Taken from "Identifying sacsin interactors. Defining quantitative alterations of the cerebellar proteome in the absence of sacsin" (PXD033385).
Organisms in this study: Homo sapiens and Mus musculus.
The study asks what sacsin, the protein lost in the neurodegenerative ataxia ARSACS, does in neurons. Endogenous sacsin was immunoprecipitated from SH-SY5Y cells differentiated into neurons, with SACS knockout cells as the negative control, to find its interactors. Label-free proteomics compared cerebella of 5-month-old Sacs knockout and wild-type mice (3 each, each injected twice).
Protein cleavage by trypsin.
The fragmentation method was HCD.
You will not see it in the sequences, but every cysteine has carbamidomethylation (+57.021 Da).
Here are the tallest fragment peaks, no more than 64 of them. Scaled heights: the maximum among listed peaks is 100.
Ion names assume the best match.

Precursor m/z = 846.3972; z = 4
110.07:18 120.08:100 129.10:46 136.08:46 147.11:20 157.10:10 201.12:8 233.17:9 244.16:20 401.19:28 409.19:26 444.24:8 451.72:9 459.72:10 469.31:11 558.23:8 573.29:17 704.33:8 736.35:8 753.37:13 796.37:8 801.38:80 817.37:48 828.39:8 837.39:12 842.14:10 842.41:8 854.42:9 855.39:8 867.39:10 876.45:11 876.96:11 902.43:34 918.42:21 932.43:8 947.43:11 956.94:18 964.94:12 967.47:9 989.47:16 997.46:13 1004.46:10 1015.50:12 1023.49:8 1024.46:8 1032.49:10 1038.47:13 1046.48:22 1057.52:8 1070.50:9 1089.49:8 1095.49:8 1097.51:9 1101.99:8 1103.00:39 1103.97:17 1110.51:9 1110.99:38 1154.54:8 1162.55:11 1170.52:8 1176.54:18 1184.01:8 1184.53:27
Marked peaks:
147.11 → y1+
244.16 → y2+
444.24 → y4+
817.37 → y7+
409.19 → y7++
918.42 → y8+
459.72 → y8++
573.29 → b5+
736.35 → b6+
867.39 → b7+
1023.49 → b9+
1110.51 → b10+
956.94 → b17++
1038.47 → b18++
1103.00 → b19++
1176.54 → b20++
129.10 → y1-H2O+
1046.48 → y18-H2O++
201.12 → a2+
842.14 → precursor-NH3++++
157.10 → int. VG
120.08 → imm F
136.08 → imm Y
Assignment: IDKTDYMVGSYGPRAEEYEFLTPM[Oxidation]EEAPK (75%); else IDKTDYM[Oxidation]VGSYGPRAEEYEFLTPMEEAPK (10%)
These differ only in where the modification sits.
Taxon: Mus musculus
Measured neutral mass: 3381.560 Da